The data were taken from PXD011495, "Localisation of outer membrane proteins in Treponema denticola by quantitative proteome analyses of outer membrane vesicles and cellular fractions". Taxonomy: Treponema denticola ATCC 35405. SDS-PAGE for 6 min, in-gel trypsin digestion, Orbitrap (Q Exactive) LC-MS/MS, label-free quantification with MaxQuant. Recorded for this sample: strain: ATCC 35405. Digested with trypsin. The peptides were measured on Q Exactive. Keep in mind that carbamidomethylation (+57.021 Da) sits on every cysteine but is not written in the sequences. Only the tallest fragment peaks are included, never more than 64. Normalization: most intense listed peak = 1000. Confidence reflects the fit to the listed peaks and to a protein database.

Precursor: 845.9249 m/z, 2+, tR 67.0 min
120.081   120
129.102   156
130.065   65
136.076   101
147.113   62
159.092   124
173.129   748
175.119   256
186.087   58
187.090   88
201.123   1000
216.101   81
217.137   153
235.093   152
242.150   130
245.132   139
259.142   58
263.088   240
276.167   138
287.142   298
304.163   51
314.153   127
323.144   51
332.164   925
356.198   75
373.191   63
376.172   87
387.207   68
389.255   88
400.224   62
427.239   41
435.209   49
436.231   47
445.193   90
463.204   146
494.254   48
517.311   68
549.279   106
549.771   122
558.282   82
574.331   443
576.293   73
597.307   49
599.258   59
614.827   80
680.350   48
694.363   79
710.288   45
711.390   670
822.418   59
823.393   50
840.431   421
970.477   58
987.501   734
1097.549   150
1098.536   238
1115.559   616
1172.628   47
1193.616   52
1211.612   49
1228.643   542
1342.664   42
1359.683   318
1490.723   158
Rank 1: SLMMLQFEHGQITR (confident, 99%)
Mods: none
Monoisotopic mass: 1689.8331 Da
Bonds covered: 12 of 13
From protein: Protease complex-associated polypeptide (prcA, F7ITJ4)
Protein positions: 128-141
Species: Treponema denticola
Annotated peaks: imm. F = 120.081, a2 = 173.129, y1 = 175.119, internal GQ = 186.087, b2 = 201.123, internal LM-28 = 217.137, internal MM-28 = 235.093, internal LQ = 242.150, internal LM = 245.132, y2-17 = 259.142, internal MM = 263.088, y2 = 276.167, b3-18 = 314.153, internal HGQ = 323.144, b3 = 332.164, internal MLQ = 373.191, internal LMM = 376.172, y3 = 389.255, a4 = 435.209, internal HGQI = 436.231, b4-18 = 445.193, b4 = 463.204, y8^2 = 494.254, y4 = 517.311, y9-18^2 = 549.279, y9-17^2 = 549.771, y9^2 = 558.282, y5 = 574.331, b5 = 576.293, y10^2 = 614.827, y11^2 = 680.350, y6-17 = 694.363, y6 = 711.390, y7-18 = 822.418, y7 = 840.431, y8-17 = 970.477, y8 = 987.501, y9-18 = 1097.549, y9-17 = 1098.536, y9 = 1115.559, y10-17 = 1211.612, y10 = 1228.643, y11-17 = 1342.664, y11 = 1359.683, y12 = 1490.723